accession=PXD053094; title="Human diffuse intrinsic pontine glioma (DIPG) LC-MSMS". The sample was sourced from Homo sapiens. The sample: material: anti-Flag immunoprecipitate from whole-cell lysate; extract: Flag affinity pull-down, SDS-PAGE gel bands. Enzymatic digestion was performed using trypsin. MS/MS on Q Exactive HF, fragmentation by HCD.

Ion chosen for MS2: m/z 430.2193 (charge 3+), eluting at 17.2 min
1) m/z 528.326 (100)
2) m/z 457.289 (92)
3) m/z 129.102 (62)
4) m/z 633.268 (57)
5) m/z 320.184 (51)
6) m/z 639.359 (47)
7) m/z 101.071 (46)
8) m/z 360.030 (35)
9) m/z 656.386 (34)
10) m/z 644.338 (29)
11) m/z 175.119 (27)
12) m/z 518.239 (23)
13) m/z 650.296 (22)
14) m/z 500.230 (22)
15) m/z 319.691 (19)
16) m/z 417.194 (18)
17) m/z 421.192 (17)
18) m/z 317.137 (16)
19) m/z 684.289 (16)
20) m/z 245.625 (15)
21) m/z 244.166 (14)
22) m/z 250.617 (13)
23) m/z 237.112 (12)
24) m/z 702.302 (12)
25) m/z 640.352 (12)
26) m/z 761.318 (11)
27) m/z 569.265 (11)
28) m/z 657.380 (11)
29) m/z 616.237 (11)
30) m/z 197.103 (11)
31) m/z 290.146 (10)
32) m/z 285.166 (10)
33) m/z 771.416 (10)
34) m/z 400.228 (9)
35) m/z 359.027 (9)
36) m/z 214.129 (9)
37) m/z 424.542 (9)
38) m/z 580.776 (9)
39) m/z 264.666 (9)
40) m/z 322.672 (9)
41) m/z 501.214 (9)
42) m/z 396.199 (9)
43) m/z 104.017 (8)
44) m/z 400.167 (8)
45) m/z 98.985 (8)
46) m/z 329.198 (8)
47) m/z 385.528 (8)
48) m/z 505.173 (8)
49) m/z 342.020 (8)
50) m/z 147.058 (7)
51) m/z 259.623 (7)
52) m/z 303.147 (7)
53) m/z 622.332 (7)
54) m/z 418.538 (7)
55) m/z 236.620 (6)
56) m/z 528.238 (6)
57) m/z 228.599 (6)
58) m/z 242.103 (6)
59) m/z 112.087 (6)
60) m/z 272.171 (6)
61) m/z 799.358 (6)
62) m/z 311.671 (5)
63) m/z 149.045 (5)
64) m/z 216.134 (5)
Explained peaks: 244.17 y2, 457.29 y4, 528.33 y5, 264.67 y5^2, 656.39 y6, 771.42 y7, 580.78 y10^2, 303.15 b2, 417.19 b3, 518.24 b4, 259.62 b4^2, 633.27 b5, 317.14 b5^2, 761.32 b6, 129.10 y1-18, 639.36 y6-17, 320.18 y6-17^2, 400.17 b3-17, 500.23 b4-18, 501.21 b4-17, 250.62 b4-18^2, 616.24 b5-17, 424.54 p-17^3, 214.13 internal GR, 285.17 internal AGR, 505.17 internal C[Propionamide]NTD, 101.07 immonium Q, 112.09 immonium R-17
Candidate: KC[Propionamide]NTDQAGRPK, fairly high
Share of listed intensity explained: 64%
Backbone bonds with an ion: 8 of 10
From protein: DNA replication licensing factor MCM5 (MCM5, P33992)
Location: 196-206
Protein's organism: Homo sapiens